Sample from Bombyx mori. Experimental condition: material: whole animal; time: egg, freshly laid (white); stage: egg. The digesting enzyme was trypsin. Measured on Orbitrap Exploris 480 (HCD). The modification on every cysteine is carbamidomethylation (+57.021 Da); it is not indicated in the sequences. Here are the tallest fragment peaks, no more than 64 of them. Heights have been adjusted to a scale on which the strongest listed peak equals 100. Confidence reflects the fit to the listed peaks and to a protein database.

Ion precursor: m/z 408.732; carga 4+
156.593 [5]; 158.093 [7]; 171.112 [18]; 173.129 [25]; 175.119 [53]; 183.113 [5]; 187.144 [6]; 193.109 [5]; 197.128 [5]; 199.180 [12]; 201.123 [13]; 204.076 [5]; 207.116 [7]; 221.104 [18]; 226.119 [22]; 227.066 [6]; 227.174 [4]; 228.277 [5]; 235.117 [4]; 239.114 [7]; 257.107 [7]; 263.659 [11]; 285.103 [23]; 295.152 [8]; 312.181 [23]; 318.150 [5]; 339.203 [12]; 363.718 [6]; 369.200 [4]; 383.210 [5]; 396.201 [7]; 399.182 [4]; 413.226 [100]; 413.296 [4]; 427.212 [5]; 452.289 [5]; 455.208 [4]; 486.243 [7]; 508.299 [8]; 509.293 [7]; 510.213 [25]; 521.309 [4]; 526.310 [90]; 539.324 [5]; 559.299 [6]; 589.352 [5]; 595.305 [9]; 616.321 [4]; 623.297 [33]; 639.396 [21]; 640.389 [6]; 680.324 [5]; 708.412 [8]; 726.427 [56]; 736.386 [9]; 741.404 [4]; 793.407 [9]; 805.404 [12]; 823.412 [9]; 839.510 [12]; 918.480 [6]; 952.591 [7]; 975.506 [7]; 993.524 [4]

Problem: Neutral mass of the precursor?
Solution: It is 1630.899 Da, since (m/z − 1.00728) × 4 gives that value.

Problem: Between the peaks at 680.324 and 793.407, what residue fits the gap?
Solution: Measured gap 113.083 versus residue mass 113.084: a match to leucine or isoleucine (L/I).

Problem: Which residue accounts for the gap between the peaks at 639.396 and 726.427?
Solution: The residue mass of serine (S) is 87.032, which matches the gap of 87.031.

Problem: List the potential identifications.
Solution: GLM(ox)HPQLLSILTHR (near certain, 99%)

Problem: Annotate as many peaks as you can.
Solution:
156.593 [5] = y2++; 158.093 [7] = y1-NH3; 171.112 [18] = b2; 173.129 [25] = internal LS-CO; 175.119 [53] = y1; 183.113 [5] = internal LS-H2O; 187.144 [6] = none; 193.109 [5] = none; 197.128 [5] = none; 199.180 [12] = internal LL-CO; 201.123 [13] = internal LS; 204.076 [5] = none; 207.116 [7] = y3++; 221.104 [18] = internal TH-H2O; 226.119 [22] = internal PQ; 227.066 [6] = none; 227.174 [4] = internal LL; 228.277 [5] = none; 235.117 [4] = none; 239.114 [7] = internal TH; 257.107 [7] = internal M(ox)H-CO; 263.659 [11] = y4++; 285.103 [23] = internal M(ox)H; 295.152 [8] = y2-NH3; 312.181 [23] = y2; 318.150 [5] = b3; 339.203 [12] = internal PQL; 363.718 [6] = y6++; 369.200 [4] = none; 383.210 [5] = none; 396.201 [7] = y3-NH3; 399.182 [4] = none; 413.226 [100] = y3; 413.296 [4] = none; 427.212 [5] = a4; 452.289 [5] = internal PQLL; 455.208 [4] = b4; 486.243 [7] = none; 508.299 [8] = y4-H2O; 509.293 [7] = y4-NH3; 510.213 [25] = internal M(ox)HPQ; 521.309 [4] = none; 526.310 [90] = y4; 539.324 [5] = internal PQLLS; 559.299 [6] = none; 589.352 [5] = y10++; 595.305 [9] = none; 616.321 [4] = b6-CH4SO; 623.297 [33] = none; 639.396 [21] = y5; 640.389 [6] = none; 680.324 [5] = b6; 708.412 [8] = y6-H2O; 726.427 [56] = y6; 736.386 [9] = none; 741.404 [4] = none; 793.407 [9] = b7; 805.404 [12] = none; 823.412 [9] = none; 839.510 [12] = y7; 918.480 [6] = none; 952.591 [7] = y8; 975.506 [7] = b9-H2O; 993.524 [4] = b9

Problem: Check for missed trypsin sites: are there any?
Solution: Count: 0.

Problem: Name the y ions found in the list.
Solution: y1, y2, y3, y4, y5, y6, y7, y8 and y10.

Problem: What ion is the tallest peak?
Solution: It is y3 at m/z 413.226: the last 3 residues (THR), charge 1+.